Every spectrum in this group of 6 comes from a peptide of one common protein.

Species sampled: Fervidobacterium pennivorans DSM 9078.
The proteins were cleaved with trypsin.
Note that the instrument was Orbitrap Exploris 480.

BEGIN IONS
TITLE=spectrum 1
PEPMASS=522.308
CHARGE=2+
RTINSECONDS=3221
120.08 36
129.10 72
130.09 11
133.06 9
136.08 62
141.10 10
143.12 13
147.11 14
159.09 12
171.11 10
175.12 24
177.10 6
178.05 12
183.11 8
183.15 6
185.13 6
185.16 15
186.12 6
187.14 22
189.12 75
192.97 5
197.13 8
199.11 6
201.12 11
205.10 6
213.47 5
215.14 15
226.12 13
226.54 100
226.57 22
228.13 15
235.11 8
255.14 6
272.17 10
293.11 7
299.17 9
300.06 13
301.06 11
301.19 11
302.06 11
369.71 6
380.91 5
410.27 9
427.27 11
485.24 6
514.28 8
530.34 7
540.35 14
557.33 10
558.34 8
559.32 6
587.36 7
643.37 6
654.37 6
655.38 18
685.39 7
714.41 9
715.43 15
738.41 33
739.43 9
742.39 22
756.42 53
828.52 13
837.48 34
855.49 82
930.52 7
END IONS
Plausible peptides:
1. LGGAKLDTVIG (confidence 0.99)
Matched peaks:
855.49	b9
189.12	y2
756.42	b8
837.48	b9-H2O
738.41	b8-H2O
655.38	b7
228.13	b3
540.35	b6
143.12	a2
427.27	b5
171.11	b2
299.17	b4
930.52	y10
369.71	b8-H2O++

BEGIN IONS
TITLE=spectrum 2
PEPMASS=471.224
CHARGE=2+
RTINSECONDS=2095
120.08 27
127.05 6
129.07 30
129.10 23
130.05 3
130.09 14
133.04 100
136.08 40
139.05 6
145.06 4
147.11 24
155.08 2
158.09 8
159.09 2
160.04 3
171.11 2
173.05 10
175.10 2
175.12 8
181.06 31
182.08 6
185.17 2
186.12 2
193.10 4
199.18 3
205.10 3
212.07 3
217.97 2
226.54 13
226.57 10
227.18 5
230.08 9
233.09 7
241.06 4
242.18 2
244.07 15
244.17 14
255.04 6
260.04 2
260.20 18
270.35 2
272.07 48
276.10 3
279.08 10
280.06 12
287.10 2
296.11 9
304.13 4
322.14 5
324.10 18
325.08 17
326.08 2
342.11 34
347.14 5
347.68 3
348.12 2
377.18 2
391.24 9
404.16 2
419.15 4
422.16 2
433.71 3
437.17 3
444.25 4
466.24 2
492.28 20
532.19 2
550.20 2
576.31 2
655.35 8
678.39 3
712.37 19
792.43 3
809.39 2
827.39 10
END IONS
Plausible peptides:
1. GGDGYTMLK (confidence 0.99)
Matched peaks:
136.08	immonium Y
147.11	y1
129.10	y1-H2O
492.28	y4
712.37	y6
260.20	y2
130.09	y1-NH3
827.39	y7
391.24	y3
230.08	b3
655.35	y5
322.14	internal GYT
304.13	internal GYT-H2O
437.17	internal DGYT
433.71	y8-H2O++
347.68	y6-H2O++
212.07	b3-H2O
809.39	y7-H2O
287.10	b4
242.18	y2-H2O

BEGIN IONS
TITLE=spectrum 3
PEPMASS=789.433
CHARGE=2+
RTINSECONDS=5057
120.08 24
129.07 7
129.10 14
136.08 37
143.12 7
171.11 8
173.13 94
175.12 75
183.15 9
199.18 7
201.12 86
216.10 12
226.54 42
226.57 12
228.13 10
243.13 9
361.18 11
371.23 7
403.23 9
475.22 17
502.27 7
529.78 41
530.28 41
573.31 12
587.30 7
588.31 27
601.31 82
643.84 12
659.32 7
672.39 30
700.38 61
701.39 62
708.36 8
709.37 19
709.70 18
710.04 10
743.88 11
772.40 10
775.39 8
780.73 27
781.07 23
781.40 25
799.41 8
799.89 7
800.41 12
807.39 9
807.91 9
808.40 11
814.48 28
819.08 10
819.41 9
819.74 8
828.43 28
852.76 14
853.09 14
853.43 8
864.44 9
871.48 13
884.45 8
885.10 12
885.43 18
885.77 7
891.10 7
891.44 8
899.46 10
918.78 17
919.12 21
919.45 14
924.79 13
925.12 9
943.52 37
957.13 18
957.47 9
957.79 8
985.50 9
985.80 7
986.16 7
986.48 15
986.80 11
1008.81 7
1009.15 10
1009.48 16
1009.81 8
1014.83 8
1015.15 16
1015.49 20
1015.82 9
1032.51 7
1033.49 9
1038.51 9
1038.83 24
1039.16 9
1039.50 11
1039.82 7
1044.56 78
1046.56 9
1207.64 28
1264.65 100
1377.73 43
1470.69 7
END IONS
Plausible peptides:
1. TVIGYTEILLNGER (confidence 0.99)
Matched peaks:
1264.65	y11
173.13	a2
201.12	b2
1044.56	y9
175.12	y1
701.39	y6
1377.73	y12
136.08	immonium Y
943.52	y8
1207.64	y10
814.48	y7
588.31	y5
475.22	y4
361.18	y3
371.23	b4

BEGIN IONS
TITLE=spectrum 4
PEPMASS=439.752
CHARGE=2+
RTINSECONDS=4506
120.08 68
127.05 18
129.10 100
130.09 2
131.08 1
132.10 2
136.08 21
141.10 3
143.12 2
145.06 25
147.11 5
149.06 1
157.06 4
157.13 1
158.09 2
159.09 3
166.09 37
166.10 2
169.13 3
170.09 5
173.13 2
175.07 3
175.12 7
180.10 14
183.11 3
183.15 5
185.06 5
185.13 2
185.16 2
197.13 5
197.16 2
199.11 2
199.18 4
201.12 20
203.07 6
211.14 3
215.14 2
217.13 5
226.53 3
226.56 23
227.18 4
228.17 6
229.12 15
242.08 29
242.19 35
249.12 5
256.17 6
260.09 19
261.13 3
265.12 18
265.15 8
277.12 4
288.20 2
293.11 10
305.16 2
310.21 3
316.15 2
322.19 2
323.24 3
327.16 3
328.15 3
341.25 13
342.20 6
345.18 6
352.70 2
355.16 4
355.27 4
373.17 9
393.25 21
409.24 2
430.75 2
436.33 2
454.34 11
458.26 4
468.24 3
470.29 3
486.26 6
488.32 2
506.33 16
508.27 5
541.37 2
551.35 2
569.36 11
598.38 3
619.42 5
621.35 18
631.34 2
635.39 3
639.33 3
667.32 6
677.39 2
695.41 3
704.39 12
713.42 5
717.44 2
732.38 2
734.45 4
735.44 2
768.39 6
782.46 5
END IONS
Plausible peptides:
1. GSDLLKVF (confidence 0.99)
Matched peaks:
120.08	immonium F
166.09	y1
242.08	b3-H2O
145.06	b2
393.25	y3
260.09	b3
127.05	b2-H2O
506.33	y4
341.25	internal LKV
454.34	internal LLKV
373.17	b4
265.15	y2
342.20	internal DLL
345.18	a4
486.26	b5
619.42	y5
713.42	b7
734.45	y6
458.26	a5
355.27	internal LLK
355.16	b4-H2O
470.29	internal DLLK
468.24	b5-H2O
310.21	y5++
695.41	b7-H2O
430.75	p-H2O++
316.15	internal SDL
488.32	y4-H2O

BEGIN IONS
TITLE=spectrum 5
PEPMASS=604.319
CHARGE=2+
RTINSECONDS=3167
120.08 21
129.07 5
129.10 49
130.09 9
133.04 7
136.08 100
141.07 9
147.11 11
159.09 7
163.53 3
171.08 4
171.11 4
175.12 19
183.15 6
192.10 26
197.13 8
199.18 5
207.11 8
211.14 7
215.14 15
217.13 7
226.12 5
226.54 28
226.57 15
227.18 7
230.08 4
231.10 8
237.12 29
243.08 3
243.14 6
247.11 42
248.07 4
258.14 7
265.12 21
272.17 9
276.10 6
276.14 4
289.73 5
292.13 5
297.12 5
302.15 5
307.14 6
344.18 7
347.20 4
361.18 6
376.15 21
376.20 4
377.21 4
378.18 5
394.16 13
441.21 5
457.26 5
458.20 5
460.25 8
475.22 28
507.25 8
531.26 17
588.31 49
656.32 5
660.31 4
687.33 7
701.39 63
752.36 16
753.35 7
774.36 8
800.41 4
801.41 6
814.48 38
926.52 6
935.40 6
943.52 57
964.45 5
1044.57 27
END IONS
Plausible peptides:
1. YTEILLNGER (confidence 0.99)
Matched peaks:
136.08	immonium Y
701.39	y6
943.52	y8
588.31	y5
247.11	b2-H2O
814.48	y7
237.12	a2
475.22	y4
1044.57	y9
376.15	b3-H2O
265.12	b2
175.12	y1
215.14	internal EI-CO
394.16	b3
231.10	internal TE
507.25	b4
344.18	internal TEI
227.18	internal IL
243.14	internal EI
361.18	y3
458.20	y4-NH3
199.18	internal IL-CO

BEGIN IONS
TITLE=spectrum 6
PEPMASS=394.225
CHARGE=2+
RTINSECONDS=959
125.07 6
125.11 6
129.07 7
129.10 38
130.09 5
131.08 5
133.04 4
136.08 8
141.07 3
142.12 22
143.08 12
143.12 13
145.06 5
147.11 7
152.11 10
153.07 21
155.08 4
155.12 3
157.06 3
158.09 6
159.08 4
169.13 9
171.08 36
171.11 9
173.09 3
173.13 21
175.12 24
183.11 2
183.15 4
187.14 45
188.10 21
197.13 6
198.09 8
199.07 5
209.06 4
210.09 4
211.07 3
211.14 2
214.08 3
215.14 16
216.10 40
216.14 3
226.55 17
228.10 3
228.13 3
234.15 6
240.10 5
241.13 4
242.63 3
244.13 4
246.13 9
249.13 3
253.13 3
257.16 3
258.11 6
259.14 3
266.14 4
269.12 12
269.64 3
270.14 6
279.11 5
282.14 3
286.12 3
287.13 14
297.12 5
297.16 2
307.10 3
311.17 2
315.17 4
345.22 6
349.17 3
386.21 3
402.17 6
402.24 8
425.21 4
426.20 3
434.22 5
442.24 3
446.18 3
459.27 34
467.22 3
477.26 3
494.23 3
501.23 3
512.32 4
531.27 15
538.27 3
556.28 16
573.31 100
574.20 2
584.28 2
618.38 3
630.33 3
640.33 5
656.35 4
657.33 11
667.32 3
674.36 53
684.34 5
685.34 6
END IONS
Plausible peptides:
1. LTNGGGIR (confidence 0.99)
Matched peaks:
573.31	y6
674.36	y7
187.14	a2
459.27	y5
175.12	y1
556.28	y6-NH3
215.14	b2
657.33	y7-NH3
402.24	y4
197.13	b2-H2O
345.22	y3
158.09	y1-NH3
656.35	y7-H2O
425.21	b5-H2O
286.12	internal NGGG
442.24	y5-NH3
426.20	b5-NH3
228.13	internal GGI
311.17	b3-H2O

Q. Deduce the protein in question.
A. 5'-nucleotidase/2',3'-cyclic phosphodiesterase-like hydrolase (Ferpe_0915, H9UBY3).

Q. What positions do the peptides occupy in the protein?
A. LGGAKLDTVIG (314-324), TVIGYTEILLNGER (321-334), YTEILLNGER (325-334), LTNGGGIR (362-369), GSDLLKVF (399-406), GGDGYTMLK (461-469).

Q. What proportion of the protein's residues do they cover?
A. covered=46; length=508 residues; coverage=9%